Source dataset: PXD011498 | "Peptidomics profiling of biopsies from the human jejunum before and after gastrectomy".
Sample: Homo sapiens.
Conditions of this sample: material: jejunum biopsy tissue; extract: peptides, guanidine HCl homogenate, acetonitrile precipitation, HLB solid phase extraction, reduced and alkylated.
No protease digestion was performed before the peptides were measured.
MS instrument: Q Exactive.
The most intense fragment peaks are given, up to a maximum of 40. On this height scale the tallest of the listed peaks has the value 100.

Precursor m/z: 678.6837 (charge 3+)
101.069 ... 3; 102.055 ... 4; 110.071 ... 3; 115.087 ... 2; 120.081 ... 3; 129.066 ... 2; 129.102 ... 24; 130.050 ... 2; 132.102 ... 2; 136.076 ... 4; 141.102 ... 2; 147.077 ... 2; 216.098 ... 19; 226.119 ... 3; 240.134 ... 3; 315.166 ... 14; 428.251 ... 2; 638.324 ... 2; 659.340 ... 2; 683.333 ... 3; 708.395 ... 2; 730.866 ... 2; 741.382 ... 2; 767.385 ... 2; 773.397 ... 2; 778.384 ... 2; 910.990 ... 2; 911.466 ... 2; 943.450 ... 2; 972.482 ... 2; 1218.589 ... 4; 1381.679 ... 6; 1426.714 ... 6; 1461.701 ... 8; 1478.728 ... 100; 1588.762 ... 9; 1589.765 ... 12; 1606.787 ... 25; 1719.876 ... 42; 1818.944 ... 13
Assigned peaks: 132.102: y1 +L | 943.450: y8 | 1381.679: y12 | 1478.728: y13 +P | 1606.787: y14 +Q | 1719.876: y15 +L | 1818.944: y16 +V | 216.098: b2 +TN | 315.166: b3 +V | 428.251: b4 +L | 1461.701: y13-NH3 | 730.866: y13-H2O++ | 1589.765: y14-NH3 | 226.119: int. QP | 101.069: Q immonium | 102.055: E immonium
Putative peptide: TNVLQPPANRPQERGDEL, fairly high, 90%
Modified residues: none | Elemental formula: C85H140N28O30 | Mass error: +0.1 ppm | Share of listed intensity explained: 75% | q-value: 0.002 | Organism: Homo sapiens | Neutral mass: 2033.029 Da